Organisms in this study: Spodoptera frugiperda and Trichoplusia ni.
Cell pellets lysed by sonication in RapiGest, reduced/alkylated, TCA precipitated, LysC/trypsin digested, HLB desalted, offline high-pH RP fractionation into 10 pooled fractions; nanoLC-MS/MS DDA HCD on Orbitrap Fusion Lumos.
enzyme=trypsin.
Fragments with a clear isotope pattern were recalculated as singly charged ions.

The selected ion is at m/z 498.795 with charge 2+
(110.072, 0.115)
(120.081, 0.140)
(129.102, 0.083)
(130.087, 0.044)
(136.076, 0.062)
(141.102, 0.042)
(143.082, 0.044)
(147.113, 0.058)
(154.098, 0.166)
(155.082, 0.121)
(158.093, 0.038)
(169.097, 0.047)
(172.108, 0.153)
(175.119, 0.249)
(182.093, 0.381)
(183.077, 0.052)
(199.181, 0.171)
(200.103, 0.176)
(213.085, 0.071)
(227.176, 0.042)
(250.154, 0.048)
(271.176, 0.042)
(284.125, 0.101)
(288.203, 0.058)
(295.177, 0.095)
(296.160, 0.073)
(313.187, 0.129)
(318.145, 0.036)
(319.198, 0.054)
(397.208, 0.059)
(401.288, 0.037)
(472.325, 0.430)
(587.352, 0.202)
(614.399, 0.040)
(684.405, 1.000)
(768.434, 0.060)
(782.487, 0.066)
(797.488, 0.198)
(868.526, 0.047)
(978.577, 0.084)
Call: QALPDALLR
Match probability: 0.99
Not ruled out: -
PTMs: none
Chemical formula: C44H77N13O13
Intensity explained: 74%
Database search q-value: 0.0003
Measured neutral mass: 995.575 Da
Stretches of unproven order: none
Fragment annotation: y1 = 175.12; y2 = 288.20; y3 = 401.29; y4 = 472.33; y5 = 587.35; y6 = 684.41; y7 = 797.49; y8 = 868.53; b2 = 200.10; b3 = 313.19; y1-17 = 158.09; y2-17 = 271.18; b2-18 = 182.09; b2-17 = 183.08; b3-18 = 295.18; b3-17 = 296.16; a2 = 172.11; LL-28 internal = 199.18; PD internal = 213.09; LL internal = 227.18; PDA internal = 284.13; ALPD internal = 397.21